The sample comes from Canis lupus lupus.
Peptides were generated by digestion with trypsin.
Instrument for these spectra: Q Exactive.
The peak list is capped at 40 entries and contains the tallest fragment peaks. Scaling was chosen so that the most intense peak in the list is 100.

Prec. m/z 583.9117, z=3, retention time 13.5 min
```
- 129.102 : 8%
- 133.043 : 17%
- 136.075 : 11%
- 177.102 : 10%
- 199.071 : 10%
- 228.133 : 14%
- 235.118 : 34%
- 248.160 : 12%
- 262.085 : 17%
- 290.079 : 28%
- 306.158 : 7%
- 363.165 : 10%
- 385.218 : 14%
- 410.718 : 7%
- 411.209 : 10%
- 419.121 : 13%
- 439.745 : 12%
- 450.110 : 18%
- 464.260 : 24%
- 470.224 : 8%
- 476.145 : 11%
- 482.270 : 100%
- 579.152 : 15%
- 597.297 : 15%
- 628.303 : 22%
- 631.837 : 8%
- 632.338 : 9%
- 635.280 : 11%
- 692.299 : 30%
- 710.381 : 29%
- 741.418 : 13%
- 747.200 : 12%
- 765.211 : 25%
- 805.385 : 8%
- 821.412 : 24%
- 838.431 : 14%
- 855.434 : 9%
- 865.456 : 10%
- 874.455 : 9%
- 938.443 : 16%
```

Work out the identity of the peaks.
248.16 is y2; 385.22 is y3; 482.27 is y4; 597.30 is y5; 710.38 is y6; 838.43 is y7; 290.08 is b2; 450.11 is b3; 579.15 is b4; 765.21 is b6; 129.10 is y1-H2O; 464.26 is y4-H2O; 821.41 is y7-NH3; 410.72 is y7-H2O++; 411.21 is y7-NH3++; 747.20 is b6-H2O; 133.04 is a1; 262.09 is a2; 235.12 is int PH; 419.12 is int EC[+57.0215]E; 476.15 is int C[+57.0215]EEG

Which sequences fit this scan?
C[+57.0215]EC[+57.0215]EEGFQLDPHTK, 99%

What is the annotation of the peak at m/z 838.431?
For m/z 838.431, the assignment is y7: the last 7 residues (QLDPHTK), charge 1+.

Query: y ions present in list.
y2, y3, y4, y5, y6 and y7.

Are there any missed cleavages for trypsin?
None were missed.

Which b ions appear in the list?
b2, b3, b4 and b6.